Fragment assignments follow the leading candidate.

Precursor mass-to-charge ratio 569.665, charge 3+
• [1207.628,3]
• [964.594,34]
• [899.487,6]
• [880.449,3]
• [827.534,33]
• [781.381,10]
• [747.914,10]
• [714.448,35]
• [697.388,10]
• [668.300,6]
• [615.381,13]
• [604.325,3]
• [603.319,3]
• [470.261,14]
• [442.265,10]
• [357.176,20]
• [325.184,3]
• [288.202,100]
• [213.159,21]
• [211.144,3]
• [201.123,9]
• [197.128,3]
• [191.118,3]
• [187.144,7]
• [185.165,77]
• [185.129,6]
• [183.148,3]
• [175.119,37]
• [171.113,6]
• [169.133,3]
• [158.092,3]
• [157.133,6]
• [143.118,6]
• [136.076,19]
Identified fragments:
y1-NH3 158.092
y1 175.119
a2 185.165
int VT 201.123
b2 213.159
y2 288.202
y5 615.381
y13²⁺ 697.388
y6 714.448
y14²⁺ 747.914
y7 827.534
b9 880.449
y8 964.594
Peptide: LVTGGTDVHLVLVDLR, probability 99%
Modified residues: none
Chemical formula: C76H131N21O23
Calculated mass: 1705.9727 Da
Cleavages seen: 8 of 15
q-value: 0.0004
Residues the ladder does not order: L1-V2, G4-V8, L12-D14

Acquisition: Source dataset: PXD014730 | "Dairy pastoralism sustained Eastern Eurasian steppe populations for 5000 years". Experimental condition: organism: Homo sapiens (ancient); material: dental calculus; extract: demineralized, SP3 protein extraction. Proteins were proteolysed with trypsin. Measured on Q Exactive.